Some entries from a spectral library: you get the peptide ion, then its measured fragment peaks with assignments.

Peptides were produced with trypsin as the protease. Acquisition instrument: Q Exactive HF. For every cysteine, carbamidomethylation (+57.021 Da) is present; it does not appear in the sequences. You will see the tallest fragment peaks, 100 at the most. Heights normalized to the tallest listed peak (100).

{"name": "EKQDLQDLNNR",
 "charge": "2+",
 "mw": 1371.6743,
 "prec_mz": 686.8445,
 "mz": [129.1022,129.1130,175.1190,222.1241,240.1352,244.0941,257.6524,258.1449,302.3174,312.1772,316.4049,339.1650,350.1820,368.1949,386.2043,403.2052,483.2226,516.2878,516.8305,549.2729,583.2379,601.2922,614.3033,622.3208,631.3174,677.8383,742.3495,759.3751,862.3342,872.4573,873.4360,987.4883,1098.5294,1115.5438,1212.3861],
 "I": [100.0,8.6,15.0,22.2,60.6,10.1,6.6,13.0,6.9,15.9,7.8,7.7,9.3,11.5,18.4,8.4,8.1,36.1,6.8,7.1,8.8,11.5,8.7,25.5,36.6,15.3,16.0,52.6,6.8,48.0,25.5,60.4,25.8,63.4,7.2],
 "assignment": ["","immonium R","y1","","b2-H2O","int(QD)","","b2","","","","","","b3-H2O","b3","y3","b4-H2O","y4","","y9-H2O++","","","","y10++","y5","parent-H2O++","y6-NH3","y6","","y7","","y8","y9-NH3","y9",""]}
Match probability: 0.99